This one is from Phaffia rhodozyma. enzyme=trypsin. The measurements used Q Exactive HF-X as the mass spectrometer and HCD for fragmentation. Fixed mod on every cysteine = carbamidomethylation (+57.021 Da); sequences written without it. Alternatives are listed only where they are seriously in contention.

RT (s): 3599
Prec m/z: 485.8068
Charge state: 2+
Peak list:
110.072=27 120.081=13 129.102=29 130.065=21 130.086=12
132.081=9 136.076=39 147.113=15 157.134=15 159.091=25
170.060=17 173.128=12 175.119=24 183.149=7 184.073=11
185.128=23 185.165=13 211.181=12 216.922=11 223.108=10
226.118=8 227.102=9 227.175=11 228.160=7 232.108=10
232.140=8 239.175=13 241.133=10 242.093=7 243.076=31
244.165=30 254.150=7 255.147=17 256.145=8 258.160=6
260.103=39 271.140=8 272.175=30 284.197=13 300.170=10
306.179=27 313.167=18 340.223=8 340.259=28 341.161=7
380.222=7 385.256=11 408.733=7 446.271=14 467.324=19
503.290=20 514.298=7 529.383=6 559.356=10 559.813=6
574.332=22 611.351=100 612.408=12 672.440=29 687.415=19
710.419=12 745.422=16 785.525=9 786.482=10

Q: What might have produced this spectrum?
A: IAVIAGIGTR - 0.99

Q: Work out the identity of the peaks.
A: a2 at 157.134; y1 at 175.119; b2 at 185.128; b3 at 284.197; y4 at 446.271; y5 at 503.290; y6 at 574.332; y7 at 687.415; y8 at 786.482

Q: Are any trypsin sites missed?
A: No missed cleavages.

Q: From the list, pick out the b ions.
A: b2 and b3.